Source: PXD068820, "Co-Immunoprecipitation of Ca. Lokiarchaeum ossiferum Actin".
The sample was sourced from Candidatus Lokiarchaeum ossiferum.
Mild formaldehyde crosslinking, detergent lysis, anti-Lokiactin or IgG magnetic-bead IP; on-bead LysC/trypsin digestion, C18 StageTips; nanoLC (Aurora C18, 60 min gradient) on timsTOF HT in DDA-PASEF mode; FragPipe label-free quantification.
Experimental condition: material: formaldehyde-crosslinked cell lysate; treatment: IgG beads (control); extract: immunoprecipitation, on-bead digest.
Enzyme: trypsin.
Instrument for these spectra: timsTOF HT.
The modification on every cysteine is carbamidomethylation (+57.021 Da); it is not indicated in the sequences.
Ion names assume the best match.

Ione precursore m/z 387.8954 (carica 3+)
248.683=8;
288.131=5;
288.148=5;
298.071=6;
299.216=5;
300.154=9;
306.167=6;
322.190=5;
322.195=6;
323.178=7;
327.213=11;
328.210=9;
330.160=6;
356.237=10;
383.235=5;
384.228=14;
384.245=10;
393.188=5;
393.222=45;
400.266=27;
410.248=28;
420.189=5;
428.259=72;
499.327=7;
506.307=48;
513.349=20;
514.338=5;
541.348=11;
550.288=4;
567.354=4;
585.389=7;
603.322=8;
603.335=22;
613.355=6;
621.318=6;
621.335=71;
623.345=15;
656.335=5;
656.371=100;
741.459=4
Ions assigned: {"a3": 299.216, "internal DLA": 300.154, "y2": 322.190, "b3": 327.213, "y3": 393.222, "a4": 400.266, "b4-H2O": 410.248, "b4": 428.259, "y4": 506.307, "a5": 513.349, "b5": 541.348, "y5-H2O": 603.322, "y5": 621.335, "b6": 656.371}
Ranked matches:
1) RGITIDLAFR (confidence 0.99)
Mods: none
Chemical formula: C52H88N16O14
Calculated mass: 1160.6666 Da
Precursor error: -1.9 ppm
Explained intensity: 71%
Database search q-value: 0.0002
Protein match: Elongation factor 1-alpha (tuf, A0ABY6HQ50)
Taxon: Candidatus Lokiarchaeum
Observed mass: 1160.664 Da
Order not shown by the fragments: R1-I3, F9-R10